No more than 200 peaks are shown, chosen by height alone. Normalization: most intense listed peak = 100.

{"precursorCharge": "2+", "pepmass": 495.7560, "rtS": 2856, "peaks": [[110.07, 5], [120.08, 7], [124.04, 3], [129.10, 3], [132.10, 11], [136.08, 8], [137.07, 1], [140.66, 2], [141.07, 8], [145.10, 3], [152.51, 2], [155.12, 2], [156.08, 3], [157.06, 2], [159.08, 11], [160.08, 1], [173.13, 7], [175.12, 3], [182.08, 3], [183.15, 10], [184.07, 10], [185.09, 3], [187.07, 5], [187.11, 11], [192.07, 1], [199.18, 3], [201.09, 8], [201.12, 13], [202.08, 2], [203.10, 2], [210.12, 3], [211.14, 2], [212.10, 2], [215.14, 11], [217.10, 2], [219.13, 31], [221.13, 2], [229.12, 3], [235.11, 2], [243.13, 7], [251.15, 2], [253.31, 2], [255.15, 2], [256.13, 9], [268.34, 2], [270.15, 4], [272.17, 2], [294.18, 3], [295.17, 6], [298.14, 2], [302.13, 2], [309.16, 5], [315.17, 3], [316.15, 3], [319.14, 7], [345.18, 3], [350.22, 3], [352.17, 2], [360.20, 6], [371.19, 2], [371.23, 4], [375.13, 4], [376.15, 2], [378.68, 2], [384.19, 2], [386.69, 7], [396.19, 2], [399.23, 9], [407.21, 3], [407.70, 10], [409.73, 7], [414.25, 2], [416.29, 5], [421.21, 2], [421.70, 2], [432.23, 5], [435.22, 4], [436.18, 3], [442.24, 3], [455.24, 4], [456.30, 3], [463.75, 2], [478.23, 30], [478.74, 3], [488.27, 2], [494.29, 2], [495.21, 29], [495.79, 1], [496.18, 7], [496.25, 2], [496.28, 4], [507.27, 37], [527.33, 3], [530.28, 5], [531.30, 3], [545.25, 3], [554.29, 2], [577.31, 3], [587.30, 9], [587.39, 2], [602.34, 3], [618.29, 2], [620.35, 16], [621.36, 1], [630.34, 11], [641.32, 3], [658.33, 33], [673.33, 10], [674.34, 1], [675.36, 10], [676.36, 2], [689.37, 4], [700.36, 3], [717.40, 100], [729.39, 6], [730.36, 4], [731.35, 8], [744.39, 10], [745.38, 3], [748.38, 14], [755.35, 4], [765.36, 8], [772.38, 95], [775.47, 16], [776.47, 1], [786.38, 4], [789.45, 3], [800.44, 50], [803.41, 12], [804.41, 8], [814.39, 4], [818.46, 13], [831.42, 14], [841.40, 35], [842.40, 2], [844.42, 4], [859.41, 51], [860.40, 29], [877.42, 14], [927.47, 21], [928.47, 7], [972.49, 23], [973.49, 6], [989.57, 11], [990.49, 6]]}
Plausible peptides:
#1 LERMGANSL [near certain, 99%]
PTMs: none
Precursor mass error: +1.0 ppm
Intensity explained: 36%
Backbone bonds with an ion: 8 of 8
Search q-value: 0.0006
Source protein: Heterogeneous nuclear ribonucleoprotein M (HNRNPM, P52272)
Protein's organism: Homo sapiens
Neutral mass: 989.497 Da
Identified fragments: 772.38 b7+; 859.41 b8+; 841.40 b8-H2O+; 658.33 b6+; 219.13 y2+; 860.40 y8-NH3+; 877.42 y8+; 748.38 y7+; 831.42 a8+; 201.12 y2-H2O+; 132.10 y1+; 630.34 a6+; 215.14 a2+; 744.39 a7+; 399.23 b3+; 587.30 b5+; 731.35 y7-NH3+; 243.13 b2+; 386.69 b7++; 530.28 b4+; 755.35 b7-NH3+; 316.15 y3-NH3+; 315.17 y3-H2O+; 421.21 b8-H2O++; 842.40 b8-H2O+ isotope
Apparently also in the isolation window: GENSAVLHY [z=2] - 182.08 y1+; 187.07 b2+; 319.14 y2+; 432.23 y3+; 531.30 y4+; 689.37 y6+; 803.41 y7+

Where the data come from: The sample is from Homo sapiens. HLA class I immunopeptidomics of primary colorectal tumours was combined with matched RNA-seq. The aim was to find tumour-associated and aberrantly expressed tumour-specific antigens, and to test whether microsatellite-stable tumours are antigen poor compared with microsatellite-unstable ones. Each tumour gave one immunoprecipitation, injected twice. Sample conditions: material: primary tumor tissue (colon); clinical group: colorectal adenocarcinoma; extract: HLA class I peptides (W6/32 immunoprecipitation). Peptides analyzed as is, no protease digest. Run on Orbitrap Ascend.